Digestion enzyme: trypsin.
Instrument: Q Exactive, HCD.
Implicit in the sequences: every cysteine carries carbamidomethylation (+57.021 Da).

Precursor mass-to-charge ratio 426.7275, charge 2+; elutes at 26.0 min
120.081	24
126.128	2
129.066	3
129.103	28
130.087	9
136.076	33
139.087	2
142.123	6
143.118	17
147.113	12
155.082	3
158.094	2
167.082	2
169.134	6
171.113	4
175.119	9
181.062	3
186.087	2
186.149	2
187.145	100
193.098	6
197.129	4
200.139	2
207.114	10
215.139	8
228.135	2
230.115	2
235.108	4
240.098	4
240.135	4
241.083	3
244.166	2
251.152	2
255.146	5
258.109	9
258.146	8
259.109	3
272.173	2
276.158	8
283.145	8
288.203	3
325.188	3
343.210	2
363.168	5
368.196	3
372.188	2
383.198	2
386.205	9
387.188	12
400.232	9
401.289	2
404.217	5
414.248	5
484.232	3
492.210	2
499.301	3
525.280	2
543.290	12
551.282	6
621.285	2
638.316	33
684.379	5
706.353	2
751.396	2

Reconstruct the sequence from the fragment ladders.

Taking the precursor at m/z 426.7275 with its charge of 2+, we get a neutral mass of 851.440 Da.

Here is the y series, read from the C-terminus and starting from water plus a proton (19.018):
y1 147.113: +128.095 = K
y2 276.158: +129.045 = E
y3 404.217: +128.059 = Q
y4 551.282: +147.065 = F
y5 638.316: +87.034 = S
y6 751.396: +113.080 = L/I
Taking the last y ion from MH+ leaves 101.05 = T

b ladder as read from the N-terminus, with a proton (1.007) as the base:
b2 215.139: +214.132 = tentatively L/I + T, order unknown
b ion 706.353: +491.214 = residues not identified by this step
The last b ion falls 128.08 short of MH+ minus water, which corresponds to K

The match is the peptide TLSFQEK. Its calculated mass is 851.439 Da. These steps cannot tell L from I.

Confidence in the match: 0.99
Peak labels:
187.145 a2
638.316 y5
129.103 y1-H2O
120.081 immonium F
387.188 y3-NH3
147.113 y1
207.114 internal-SF-CO
258.109 internal-QE
130.087 y1-NH3
386.205 y3-H2O
215.139 b2
258.146 y2-H2O
276.158 y2
551.282 y4
363.168 internal-SFQ
404.217 y3
240.098 internal-QE-H2O
235.108 internal-SF
197.129 b2-H2O
706.353 b6
492.210 internal-SFQE
751.396 y6
230.115 internal-QE-CO
621.285 y5-NH3